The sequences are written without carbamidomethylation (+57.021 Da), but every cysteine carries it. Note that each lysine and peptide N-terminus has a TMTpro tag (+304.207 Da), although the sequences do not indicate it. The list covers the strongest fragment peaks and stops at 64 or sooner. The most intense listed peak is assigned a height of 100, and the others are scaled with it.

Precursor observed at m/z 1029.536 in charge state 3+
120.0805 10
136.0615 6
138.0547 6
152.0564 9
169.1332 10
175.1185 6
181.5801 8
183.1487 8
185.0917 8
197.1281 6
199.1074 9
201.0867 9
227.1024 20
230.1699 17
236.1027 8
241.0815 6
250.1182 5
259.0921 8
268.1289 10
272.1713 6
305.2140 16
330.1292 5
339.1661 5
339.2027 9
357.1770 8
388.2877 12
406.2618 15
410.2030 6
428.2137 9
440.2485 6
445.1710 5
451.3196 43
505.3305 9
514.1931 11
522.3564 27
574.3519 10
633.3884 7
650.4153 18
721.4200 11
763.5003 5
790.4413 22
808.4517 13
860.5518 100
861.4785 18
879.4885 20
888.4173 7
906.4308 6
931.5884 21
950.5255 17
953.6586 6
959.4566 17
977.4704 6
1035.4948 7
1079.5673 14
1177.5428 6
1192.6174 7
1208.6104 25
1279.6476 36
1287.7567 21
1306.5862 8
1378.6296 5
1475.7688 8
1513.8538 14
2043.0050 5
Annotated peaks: 451.3196 (y1) | 522.3564 (y2) | 650.4153 (y3) | 763.5003 (y4) | 860.5518 (y5) | 931.5884 (y6) | 1287.7567 (y10) | 1513.8538 (y12) | 406.2618 (b1) | 505.3305 (b2) | 906.4308 (b5) | 977.4704 (b6) | 1177.5428 (b8) | 1306.5862 (b9) | 633.3884 (y3-NH3) | 574.3519 (b3-H3PO4) | 721.4200 (b4-H3PO4) | 808.4517 (b5-H3PO4) | 888.4173 (b5-H2O) | 879.4885 (b6-H3PO4) | 959.4566 (b6-H2O) | 950.5255 (b7-H3PO4) | 1079.5673 (b8-H3PO4) | 1208.6104 (b9-H3PO4) | 1279.6476 (b10-H3PO4) | 1475.7688 (b12-H3PO4) | 169.1332 (int PV-CO) | 185.0917 (int PS) | 197.1281 (int PV) | 199.1074 (int PE-CO) | 201.0867 (int AE) | 227.1024 (int PE) | 241.0815 (int EE-H2O) | 259.0921 (int EE) | 330.1292 (int AEE) | 339.2027 (int PLQ) | 357.1770 (int PSTA) | 428.2137 (int PSTAA) | 120.0805 (Imm-F) | 305.2140 (cleaved tag)
Likeliest peptide: TVS(ph)FSAAEEAPVPEPSTAAPLQAK
Confidence in the match: 99%
Modifications: phosphorylation on S3
Bond coverage: 14 of 23
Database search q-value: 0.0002
Neutral mass: 3085.586 Da
Stretches of unproven order: S3-S5, A7-E8, A10-V12, P13-E14, P15-A18

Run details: The sample was prepared from Mus musculus. The sample: material: chondrocytes; extract: phosphopeptide enriched (Fe-NTA); fraction: 06. Peptides were produced with trypsin as the protease. The spectra were recorded on Orbitrap Fusion Lumos.